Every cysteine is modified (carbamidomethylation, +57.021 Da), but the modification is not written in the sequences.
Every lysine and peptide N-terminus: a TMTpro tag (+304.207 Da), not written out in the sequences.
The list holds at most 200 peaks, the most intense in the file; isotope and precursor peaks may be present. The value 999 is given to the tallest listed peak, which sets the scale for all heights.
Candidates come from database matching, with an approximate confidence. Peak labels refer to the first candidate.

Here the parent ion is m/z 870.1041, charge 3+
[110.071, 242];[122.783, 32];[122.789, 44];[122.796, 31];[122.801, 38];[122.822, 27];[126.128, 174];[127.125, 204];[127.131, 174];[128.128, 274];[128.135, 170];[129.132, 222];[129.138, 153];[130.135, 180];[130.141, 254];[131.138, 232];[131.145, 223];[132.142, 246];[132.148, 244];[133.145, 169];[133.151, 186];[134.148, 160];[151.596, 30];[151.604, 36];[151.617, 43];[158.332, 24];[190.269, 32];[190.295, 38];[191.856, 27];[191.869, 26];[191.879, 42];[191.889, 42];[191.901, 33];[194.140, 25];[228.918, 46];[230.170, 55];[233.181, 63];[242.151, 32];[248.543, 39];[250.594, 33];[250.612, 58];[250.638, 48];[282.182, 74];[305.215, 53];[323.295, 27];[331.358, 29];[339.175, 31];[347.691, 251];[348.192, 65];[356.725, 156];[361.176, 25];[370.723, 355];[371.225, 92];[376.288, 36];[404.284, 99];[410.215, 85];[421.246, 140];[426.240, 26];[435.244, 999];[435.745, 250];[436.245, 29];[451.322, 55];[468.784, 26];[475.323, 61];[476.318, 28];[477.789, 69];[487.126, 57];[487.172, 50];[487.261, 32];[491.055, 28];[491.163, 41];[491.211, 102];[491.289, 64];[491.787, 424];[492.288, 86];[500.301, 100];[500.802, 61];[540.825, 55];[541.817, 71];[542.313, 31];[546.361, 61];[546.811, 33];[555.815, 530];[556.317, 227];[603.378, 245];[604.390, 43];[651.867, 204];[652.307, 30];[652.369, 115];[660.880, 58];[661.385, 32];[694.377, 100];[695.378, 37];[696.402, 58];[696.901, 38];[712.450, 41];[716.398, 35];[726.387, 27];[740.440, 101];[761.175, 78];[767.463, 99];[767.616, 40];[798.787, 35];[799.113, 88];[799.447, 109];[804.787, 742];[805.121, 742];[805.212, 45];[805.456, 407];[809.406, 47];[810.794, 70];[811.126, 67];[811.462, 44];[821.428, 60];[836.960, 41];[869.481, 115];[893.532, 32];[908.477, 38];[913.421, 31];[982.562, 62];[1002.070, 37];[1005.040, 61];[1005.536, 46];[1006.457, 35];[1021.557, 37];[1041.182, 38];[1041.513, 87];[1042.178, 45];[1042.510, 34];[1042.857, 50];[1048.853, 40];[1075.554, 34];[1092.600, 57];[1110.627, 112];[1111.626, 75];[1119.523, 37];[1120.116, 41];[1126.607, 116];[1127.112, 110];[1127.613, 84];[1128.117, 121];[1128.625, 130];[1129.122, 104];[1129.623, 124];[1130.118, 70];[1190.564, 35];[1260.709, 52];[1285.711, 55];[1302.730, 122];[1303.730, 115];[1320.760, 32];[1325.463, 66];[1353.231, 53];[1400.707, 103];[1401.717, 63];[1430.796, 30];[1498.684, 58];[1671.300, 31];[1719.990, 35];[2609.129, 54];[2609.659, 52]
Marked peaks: 435.244 is b6^2+; 555.815 is b8^2+; 491.787 is b7^2+; 370.723 is b5^2+; 128.128 is reporter; 130.141 is reporter; 435.745 is b6^2+ iso1; 132.142 is reporter; 603.378 is b4; 132.148 is reporter; 110.071 is Imm-H; 131.138 is reporter; 556.317 is b8^2+ iso1; 131.145 is reporter; 129.132 is reporter; 127.125 is reporter; 133.151 is reporter; 130.135 is reporter; 126.128 is reporter; 127.131 is reporter; 128.135 is reporter; 133.145 is reporter; 134.148 is reporter; 129.138 is reporter; 1110.627 is b8; 1400.707 is y12-98; 740.440 is b5; 404.284 is b1; 371.225 is b5^2+ iso1; 492.288 is b7^2+ iso1; 1111.626 is b8 iso1; 282.182 is PLA internal; 1401.717 is y12-98 iso1; 982.562 is b7; 546.361 is b3; 475.323 is b2; 821.428 is y14-98^2+; 660.880 is b10^2+; 696.402 is b11^2+; 1498.684 is y12; 1092.600 is b8-18; 305.215 is tag ion; 696.901 is b11^2+ iso1; 1119.523 is y9-98; 1002.070 is b16^2+; 376.288 is a1; 1006.457 is y8-98; 1190.564 is y10-98; 546.811 is b8-18^2+; 242.151 is LQ internal; 661.385 is b10^2+ iso1; 1320.760 is b10; 436.245 is b6^2+ iso2; 426.240 is b6-18^2+
Call: VAAGHELQPLAIVDQRPS[Phospho]S[Phospho]R
Probability correct: 99%
Lower-ranked matches: none close
PTMs: phosphorylation on S18 and phosphorylation on S19
Theoretical neutral mass: 2607.2896 Da
Mass error: +0.3 ppm
Protein: Gap junction alpha-1 protein (Gja1, P23242)
Organism: Mus musculus
Measured neutral mass: 2607.290 Da
Order not shown by the fragments: P9-L10, I12-R16, P17-R20

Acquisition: The origin of the sample is Mus musculus. Sample conditions: material: whole brain; time: postnatal day 21; extract: phosphopeptide immunoaffinity enrichment. Enzyme used for proteolysis: trypsin. MS2 spectra: HCD, acquired on Orbitrap Fusion.